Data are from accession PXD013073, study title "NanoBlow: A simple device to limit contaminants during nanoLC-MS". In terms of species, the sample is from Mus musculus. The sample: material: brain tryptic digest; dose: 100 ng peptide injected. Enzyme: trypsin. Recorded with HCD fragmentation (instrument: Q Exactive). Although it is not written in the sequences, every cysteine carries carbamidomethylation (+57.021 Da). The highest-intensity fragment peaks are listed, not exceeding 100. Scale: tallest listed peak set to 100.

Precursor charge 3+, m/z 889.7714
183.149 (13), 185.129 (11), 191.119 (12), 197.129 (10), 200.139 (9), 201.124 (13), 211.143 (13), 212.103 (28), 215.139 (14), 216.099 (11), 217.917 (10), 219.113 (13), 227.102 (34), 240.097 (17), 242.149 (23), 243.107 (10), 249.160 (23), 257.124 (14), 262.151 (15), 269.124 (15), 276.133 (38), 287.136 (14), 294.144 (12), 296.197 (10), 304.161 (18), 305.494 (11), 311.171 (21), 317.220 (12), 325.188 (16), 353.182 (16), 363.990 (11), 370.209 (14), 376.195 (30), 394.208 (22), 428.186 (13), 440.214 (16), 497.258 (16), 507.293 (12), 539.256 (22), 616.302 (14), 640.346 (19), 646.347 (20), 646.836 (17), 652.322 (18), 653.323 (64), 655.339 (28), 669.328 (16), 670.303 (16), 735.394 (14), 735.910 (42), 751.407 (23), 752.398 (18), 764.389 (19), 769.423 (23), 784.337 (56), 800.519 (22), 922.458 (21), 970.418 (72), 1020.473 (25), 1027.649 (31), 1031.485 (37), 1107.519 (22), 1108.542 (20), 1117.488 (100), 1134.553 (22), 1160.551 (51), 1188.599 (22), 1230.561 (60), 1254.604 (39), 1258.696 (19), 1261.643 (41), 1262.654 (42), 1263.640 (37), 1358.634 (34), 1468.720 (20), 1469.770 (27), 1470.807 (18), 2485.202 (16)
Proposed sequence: QQISNVVNQANLQLFWNMYNSR - near certain
Monoisotopic mass: 2666.3024 Da | Precursor mass error: -3.7 ppm | Explained intensity: 34% | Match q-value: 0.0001 | Protein: Protein NDRG4 (Ndrg4, Q8BTG7) | Protein positions: 187-208 | Organism: Mus musculus | Observed mass: 2666.292 Da | Order not fixed by the main ion series: S4-V7, N8-L12, S21-R22
Interpreted peaks: 262.151 = y_2 | 376.195 = y_3 | 539.256 = y_4 | 670.303 = y_5 | 784.337 = y_6 | 970.418 = y_7 | 1117.488 = y_8 | 1230.561 = y_9 | 1358.634 = y_10 | 257.124 = b_2 | 370.209 = b_3 | 769.423 = b_7 | 240.097 = b_2-NH3 | 353.182 = b_3-NH3 | 440.214 = b_4-NH3 | 653.323 = b_6-NH3 | 751.407 = b_7-H2O | 752.398 = b_7-NH3 | 428.186 = int. NQAN